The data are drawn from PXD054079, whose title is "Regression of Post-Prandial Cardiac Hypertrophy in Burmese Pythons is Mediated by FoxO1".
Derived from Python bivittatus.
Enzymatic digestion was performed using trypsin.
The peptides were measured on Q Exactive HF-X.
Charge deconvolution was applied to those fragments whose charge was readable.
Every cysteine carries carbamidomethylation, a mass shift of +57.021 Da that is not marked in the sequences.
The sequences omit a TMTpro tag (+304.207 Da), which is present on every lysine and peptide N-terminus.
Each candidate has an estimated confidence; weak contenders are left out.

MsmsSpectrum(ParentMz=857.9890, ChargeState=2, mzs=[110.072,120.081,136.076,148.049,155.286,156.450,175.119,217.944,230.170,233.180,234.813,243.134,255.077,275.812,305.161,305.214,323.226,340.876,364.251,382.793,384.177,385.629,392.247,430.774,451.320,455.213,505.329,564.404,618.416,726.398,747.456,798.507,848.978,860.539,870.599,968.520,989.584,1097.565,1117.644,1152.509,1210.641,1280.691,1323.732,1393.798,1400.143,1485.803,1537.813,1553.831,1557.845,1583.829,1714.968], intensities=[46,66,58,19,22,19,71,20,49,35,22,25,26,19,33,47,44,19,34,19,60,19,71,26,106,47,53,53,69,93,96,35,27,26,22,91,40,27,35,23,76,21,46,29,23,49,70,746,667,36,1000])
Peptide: SILELEQYIFR
Confidence in the match: 0.99
Other possibilities: none in contention
Chemical formula: C74[13C]7H128N16[15N]2O22 | Bonds covered: 9 of 10 | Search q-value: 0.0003 | Measured neutral mass: 1713.963 Da
Identified fragments: [(175.119, "y1 +R"), (726.398, "y5"), (968.520, "y7 +LE"), (1097.565, "y8 +E"), (1210.641, "y9 +L"), (1323.732, "y10 +I"), (392.247, "b1 +S"), (505.329, "b2 +I"), (618.416, "b3 +L"), (747.456, "b4 +E"), (860.539, "b5 +L"), (989.584, "b6 +E"), (1117.644, "b7 +Q"), (1393.798, "b9 +YI"), (305.161, "y2-17"), (364.251, "a1"), (848.978, "p-18^2"), (1714.968, "p"), (120.081, "F immonium"), (136.076, "Y immonium"), (305.214, "intact tag")]